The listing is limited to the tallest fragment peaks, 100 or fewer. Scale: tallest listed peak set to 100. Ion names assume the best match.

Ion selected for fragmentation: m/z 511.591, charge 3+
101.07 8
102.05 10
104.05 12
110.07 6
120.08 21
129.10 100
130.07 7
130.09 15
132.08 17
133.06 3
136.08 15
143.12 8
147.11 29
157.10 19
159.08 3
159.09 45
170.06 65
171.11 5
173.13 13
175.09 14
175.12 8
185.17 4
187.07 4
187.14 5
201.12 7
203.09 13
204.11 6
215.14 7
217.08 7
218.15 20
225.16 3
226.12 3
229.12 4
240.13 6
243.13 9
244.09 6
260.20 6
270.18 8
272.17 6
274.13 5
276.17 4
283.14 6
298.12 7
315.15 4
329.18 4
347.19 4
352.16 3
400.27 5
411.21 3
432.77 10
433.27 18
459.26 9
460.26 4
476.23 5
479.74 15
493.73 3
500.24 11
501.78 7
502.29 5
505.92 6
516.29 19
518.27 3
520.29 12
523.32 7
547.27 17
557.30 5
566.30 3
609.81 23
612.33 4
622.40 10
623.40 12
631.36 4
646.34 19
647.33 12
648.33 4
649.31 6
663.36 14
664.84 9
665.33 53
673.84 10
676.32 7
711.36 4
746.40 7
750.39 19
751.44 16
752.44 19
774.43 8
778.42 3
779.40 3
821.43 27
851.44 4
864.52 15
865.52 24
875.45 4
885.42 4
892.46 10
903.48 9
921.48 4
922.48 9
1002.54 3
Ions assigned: 147.11 [y_1 +K], 218.15 [y_2 +A], 347.19 [y_3 +E], 476.23 [y_4 +E], 547.27 [y_5 +A], 646.34 [y_6 +V], 774.43 [y_7 +K], 903.48 [y_8 +E], 1002.54 [y_9 +V], 501.78 [y_9(2+)], 566.30 [y_10(2+) +E], 609.81 [y_11(2+) +S], 673.84 [y_12(2+) +Q], 315.15 [b_2 +WQ], 129.10 [y_1-18], 130.09 [y_1-17], 201.12 [y_2-17], 329.18 [y_3-18], 557.30 [y_10-18(2+)], 664.84 [y_12-18(2+)], 665.33 [y_12-17(2+)], 298.12 [b_2-17], 505.92 [parent-17(3+)], 101.07 [immonium Q], 102.05 [immonium E], 159.09 [immonium W]
Candidates:
#1 WQSEVEKVAEEAK | 99%
Modified residues: none | Chemical formula: C67H105N17O24 | Theoretical neutral mass: 1531.7518 Da | Bond coverage: 12 of 12 | Residues whose order the peaks leave open: none
Further peaks fit a co-eluting peptide: MAASFGGGIGR, 2+, precursor 512.26. Ions: 175.12 [y_1], 203.09 [b_2], 516.29 [y_6], 663.36 [y_7], 750.39 [y_8], 821.43 [y_9], 892.46 [y_10]

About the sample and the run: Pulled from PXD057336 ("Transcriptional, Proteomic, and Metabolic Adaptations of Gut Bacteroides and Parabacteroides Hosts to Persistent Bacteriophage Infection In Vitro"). Proteolysis was carried out with trypsin. Recorded with HCD fragmentation (instrument: Orbitrap Exploris 480).